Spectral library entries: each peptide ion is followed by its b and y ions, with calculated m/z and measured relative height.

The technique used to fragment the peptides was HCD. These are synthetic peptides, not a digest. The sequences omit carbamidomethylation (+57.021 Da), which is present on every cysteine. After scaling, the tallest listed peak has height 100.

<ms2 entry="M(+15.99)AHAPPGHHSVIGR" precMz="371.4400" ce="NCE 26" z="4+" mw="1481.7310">
<mass>173.1159 175.1190 232.1404 262.6179 320.5105 334.6956 345.2245 352.8614 356.1387 403.2250 408.1845 417.8732 427.1758 431.7357 444.2929 445.9058 476.7140 480.2621 520.2300 524.2286 528.7885 531.3250 564.3071 668.3839 678.3028 805.4427 815.3617 862.4642 959.5170</mass>
<I>2 7 21 4 1 21 42 11 21 22 1 1 23 27 12 2 1 100 3 3 30 37 5 34 1 1 1 2 2</I>
<annotation>"y3++" "y1" "y2" "b5++" "y9+++" "y6++" "y3" "y10+++" "b3" "y7++" "b8++" "b12+++" "b4" "y8++" "y4" "y13+++" "b9++" "y9++" "b10++" "b5" "y10++" "y5" "y11++" "y6" "b7" "y7" "b8" "y8" "y9"</annotation>
</ms2>

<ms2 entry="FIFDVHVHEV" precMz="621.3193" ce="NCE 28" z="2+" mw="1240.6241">
<mass>261.1598 360.1954 384.1878 408.2282 483.2562 491.2431 498.2585 523.2551 547.7851 562.7798 620.3151 719.3835 759.3824 834.4105 981.4789 995.5098 1094.5629</mass>
<I>40 4 21 3 9 39 5 5 11 8 18 18 5 24 100 4 6</I>
<annotation>"b2" "y6++" "y3" "b3" "y4" "y8++" "b8++" "b4" "y9++" "b9++" "y5" "y6" "b6" "y7" "y8" "b8" "y9"</annotation>
</ms2>

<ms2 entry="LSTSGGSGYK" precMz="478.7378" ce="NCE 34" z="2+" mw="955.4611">
<mass>147.1128 201.1234 367.1976 454.2296 511.2511 568.2725 655.3046 756.3522 843.3843</mass>
<I>22 36 13 9 13 59 85 93 100</I>
<annotation>"y1" "b2" "y3" "y4" "y5" "y6" "y7" "y8" "y9"</annotation>
</ms2>

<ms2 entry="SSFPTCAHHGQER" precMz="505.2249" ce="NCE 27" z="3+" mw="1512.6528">
<mass>175.0713 175.1190 245.1244 313.6539 322.1397 382.1833 417.7019 489.2416 497.7172 548.2411 596.7675 626.3005 670.3016 713.8177 763.3594 834.3965 994.4272 1095.4749</mass>
<I>5 1 1 1 1 1 1 3 4 10 100 4 19 2 2 1 1 1</I>
<annotation>"b2" "y1" "y4++" "y5++" "b3" "y6++" "y7++" "y4" "y8++" "y9++" "y10++" "y5" "y11++" "y12++" "y6" "y7" "y8" "y9"</annotation>
</ms2>

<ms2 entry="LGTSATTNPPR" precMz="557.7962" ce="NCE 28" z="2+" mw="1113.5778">
<mass>171.1128 175.1190 272.1605 292.6612 359.1925 369.2245 378.7036 422.2196 430.2296 472.7434 483.2674 501.2542 531.2773 584.3151 632.3250 685.3628 746.3679 756.3999 843.4207 843.4319 940.4734 944.4796 1001.5010</mass>
<I>18 5 22 1 4 95 4 4 9 16 28 5 9 44 1 100 5 58 52 52 1 11 23</I>
<annotation>"b2" "y1" "b3" "y5++" "b4" "y3" "y7++" "y8++" "b5" "y9++" "y4" "y10++" "b6" "y5" "b7" "y6" "b8" "y7" "b9" "y8" "b10" "y9" "y10"</annotation>
</ms2>

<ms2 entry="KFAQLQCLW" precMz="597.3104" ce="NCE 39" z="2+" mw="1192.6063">
<mass>205.0972 238.1368 276.1707 294.6788 318.1812 347.2078 358.7081 438.7234 475.2664 588.3504 716.4090 876.4396 989.5237</mass>
<I>100 4 6 6 25 15 9 6 42 46 37 24 5</I>
<annotation>"y1" "b4++" "b2" "b5++" "y2" "b3" "b6++" "b7++" "b4" "b5" "b6" "b7" "b8"</annotation>
</ms2>

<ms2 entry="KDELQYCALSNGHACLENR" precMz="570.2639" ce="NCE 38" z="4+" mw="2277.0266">
<mass>175.1190 244.1292 289.1619 373.1718 418.2045 450.2112 478.7220 486.2558 531.2885 535.7435 579.2595 614.3144 635.8015 691.3192 751.3354 762.3563 777.3777 899.4152 956.4366 1070.4796 1157.5116</mass>
<I>61 20 55 8 21 32 19 25 21 17 55 49 16 65 5 100 26 27 30 15 21</I>
<annotation>"y1" "b2" "y2" "b3" "y3" "y7++" "y8++" "b4" "y4" "y9++" "y10++" "b5" "y11++" "y5" "y13++" "y6" "b6" "y7" "y8" "y9" "y10"</annotation>
</ms2>

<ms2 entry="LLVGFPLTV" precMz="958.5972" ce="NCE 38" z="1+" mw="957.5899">
<mass>219.1339 227.1754 383.2653 429.2708</mass>
<I>100 90 15 42</I>
<annotation>"y2" "b2" "b4" "y4"</annotation>
</ms2>

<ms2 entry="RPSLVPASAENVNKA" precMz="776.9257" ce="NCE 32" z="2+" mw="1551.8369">
<mass>218.1499 254.1611 332.1928 361.2214 404.7374 431.2613 440.2560 454.2773 504.7773 545.3042 553.3456 561.7988 611.3329 674.3468 721.4355 732.4019 745.3839 808.4676 832.4159 879.5047 1000.5058 1008.5472 1122.5902 1221.6586 1335.7015</mass>
<I>48 4 42 6 6 28 10 7 26 12 100 15 22 4 21 7 8 28 5 34 17 53 67 47 47</I>
<annotation>"y2" "b2" "y3" "b7++" "b8++" "y4" "b9++" "b4" "b10++" "y5" "b5" "b11++" "b12++" "y6" "b7" "b14++" "y7" "b8" "y8" "b9" "y10" "b10" "b11" "b12" "b13"</annotation>
</ms2>

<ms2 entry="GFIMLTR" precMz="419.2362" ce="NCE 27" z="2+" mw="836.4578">
<mass>175.1190 205.0972 260.6492 276.1666 317.1913 318.1812 389.2507 449.2217 520.2912 633.3752</mass>
<I>11 21 1 8 6 9 40 1 100 67</I>
<annotation>"y1" "b2" "y4++" "y2" "y5++" "b3" "y3" "b4" "y4" "y5"</annotation>
</ms2>